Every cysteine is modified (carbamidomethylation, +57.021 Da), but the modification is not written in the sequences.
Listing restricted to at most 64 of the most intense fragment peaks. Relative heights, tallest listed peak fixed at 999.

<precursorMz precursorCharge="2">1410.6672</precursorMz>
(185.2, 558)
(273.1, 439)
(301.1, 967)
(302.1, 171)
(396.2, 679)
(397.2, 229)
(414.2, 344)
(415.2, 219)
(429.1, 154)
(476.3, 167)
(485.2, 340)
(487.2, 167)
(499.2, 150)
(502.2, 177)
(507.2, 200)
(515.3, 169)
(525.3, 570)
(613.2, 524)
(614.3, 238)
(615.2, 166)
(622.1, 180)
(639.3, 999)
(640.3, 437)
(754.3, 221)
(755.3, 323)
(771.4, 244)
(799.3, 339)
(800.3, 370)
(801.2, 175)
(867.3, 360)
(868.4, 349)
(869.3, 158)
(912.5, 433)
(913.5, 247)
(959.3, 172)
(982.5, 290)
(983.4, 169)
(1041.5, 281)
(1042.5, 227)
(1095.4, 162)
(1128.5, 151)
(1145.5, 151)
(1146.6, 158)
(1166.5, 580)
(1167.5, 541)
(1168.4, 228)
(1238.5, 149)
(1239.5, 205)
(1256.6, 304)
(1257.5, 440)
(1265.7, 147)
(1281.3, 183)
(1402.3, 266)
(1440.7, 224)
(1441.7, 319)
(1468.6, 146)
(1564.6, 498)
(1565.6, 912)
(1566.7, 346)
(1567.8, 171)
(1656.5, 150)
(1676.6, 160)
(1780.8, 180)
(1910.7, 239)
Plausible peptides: {"HYLAQWIESQPWDAIDLDNPQDR(+10)": "99%"}
Theoretical neutral mass: 2819.3179 Da
Precursor error: +0.7 ppm
Bonds covered: 17 of 22
Order not shown by the fragments: H1-Y2, P11-D13, P20-D22
Fragment assignments: 185.2 y1; 525.3 y4; 639.3 y5; 754.3 y6; 867.3 y7; 982.5 y8; 1095.4 y9; 1166.5 y10; 1564.6 y13; 301.1 b2; 414.2 b3; 485.2 b4; 613.2 b5; 799.3 b6; 912.5 b7; 1041.5 b8; 1128.5 b9; 1256.6 b10; 507.2 y4-H2O; 396.2 b3-H2O; 1238.5 b10-H2O; 1239.5 b10-NH3; 273.1 a2; 771.4 a6; 397.2 b3-H2O M+1; 614.3 b5 M+1; 640.3 y5 M+1; 913.5 b7 M+1; 983.4 y8 M+1; 1042.5 b8 M+1; 1167.5 y10 M+1

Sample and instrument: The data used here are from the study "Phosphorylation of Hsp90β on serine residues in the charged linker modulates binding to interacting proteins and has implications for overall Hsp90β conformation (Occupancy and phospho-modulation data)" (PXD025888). The sample was taken from Homo sapiens. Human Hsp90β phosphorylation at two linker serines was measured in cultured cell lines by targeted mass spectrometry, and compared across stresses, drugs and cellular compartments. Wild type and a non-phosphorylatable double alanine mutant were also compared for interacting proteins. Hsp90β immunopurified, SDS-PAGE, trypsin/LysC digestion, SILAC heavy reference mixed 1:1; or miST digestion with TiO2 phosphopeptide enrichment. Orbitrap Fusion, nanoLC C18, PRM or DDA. Note that the instrument was Orbitrap Fusion. Fragments were measured at unit resolution, so match them within 0.5 m/z.